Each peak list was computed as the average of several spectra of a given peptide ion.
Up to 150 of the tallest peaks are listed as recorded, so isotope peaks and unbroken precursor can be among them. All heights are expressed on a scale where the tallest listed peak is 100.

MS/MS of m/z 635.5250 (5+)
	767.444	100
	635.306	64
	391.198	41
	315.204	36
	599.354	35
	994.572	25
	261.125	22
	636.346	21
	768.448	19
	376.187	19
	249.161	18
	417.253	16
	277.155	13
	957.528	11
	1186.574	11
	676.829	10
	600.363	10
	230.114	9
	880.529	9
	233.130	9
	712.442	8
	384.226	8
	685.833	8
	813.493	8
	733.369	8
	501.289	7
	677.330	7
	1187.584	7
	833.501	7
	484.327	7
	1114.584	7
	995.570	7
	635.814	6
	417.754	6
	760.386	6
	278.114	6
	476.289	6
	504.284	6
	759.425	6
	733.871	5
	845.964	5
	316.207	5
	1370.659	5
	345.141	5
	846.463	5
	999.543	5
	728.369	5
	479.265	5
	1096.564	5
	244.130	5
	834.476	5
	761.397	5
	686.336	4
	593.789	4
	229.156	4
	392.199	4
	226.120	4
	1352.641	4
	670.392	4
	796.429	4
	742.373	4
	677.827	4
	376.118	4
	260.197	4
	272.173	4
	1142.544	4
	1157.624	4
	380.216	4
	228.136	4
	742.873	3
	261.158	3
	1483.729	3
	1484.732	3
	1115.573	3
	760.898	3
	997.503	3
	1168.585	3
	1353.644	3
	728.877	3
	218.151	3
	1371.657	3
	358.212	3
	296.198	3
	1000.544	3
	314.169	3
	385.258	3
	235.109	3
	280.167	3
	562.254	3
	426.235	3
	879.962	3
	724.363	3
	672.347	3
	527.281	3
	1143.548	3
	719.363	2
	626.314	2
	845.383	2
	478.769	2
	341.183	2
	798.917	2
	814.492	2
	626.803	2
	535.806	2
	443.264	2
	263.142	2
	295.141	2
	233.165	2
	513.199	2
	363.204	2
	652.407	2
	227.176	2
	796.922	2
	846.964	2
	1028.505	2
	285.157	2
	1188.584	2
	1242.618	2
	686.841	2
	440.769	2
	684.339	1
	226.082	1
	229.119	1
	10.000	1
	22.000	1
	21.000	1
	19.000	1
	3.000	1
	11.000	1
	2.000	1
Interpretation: VLENAEGDRTTPSIIAYTQDGETLVGQPAK
Match confidence: 99%
PTMs: none
Theoretical neutral mass: 3172.5888 Da
Species: Escherichia coli
Ion assignments:
y2 218.151
internal VGQ 285.157
y3 315.204
y3 isotope 316.207
internal TQD 345.141
y4-NH3 426.235
y4 443.264
b5 527.281
b11²⁺ 593.789
y6 599.354
y6 isotope 600.363
y13²⁺ 672.347
b13-H2O²⁺ 676.829
b13-H2O²⁺ isotope 677.330
b13-H2O²⁺ 2nd isotope 677.827
b13²⁺ 685.833
b13²⁺ isotope 686.336
b13²⁺ 2nd isotope 686.841
y7 712.442
b14-H2O²⁺ 733.369
b14-H2O²⁺ isotope 733.871
b14²⁺ 742.373
b14²⁺ isotope 742.873
b15²⁺ 798.917
y8 813.493
y8 isotope 814.492
y10 999.543
y10 isotope 1000.544
y11-H2O 1096.564
y11 1114.584
y11 isotope 1115.573
b11 1186.574
b11 isotope 1187.584
b11 2nd isotope 1188.584
y12 1242.618
b13-H2O 1352.641
b13-H2O isotope 1353.644
b13 1370.659
b13 isotope 1371.657
b14 1483.729
b14 isotope 1484.732

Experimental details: Source species: Escherichia coli. Fragmentation by HCD.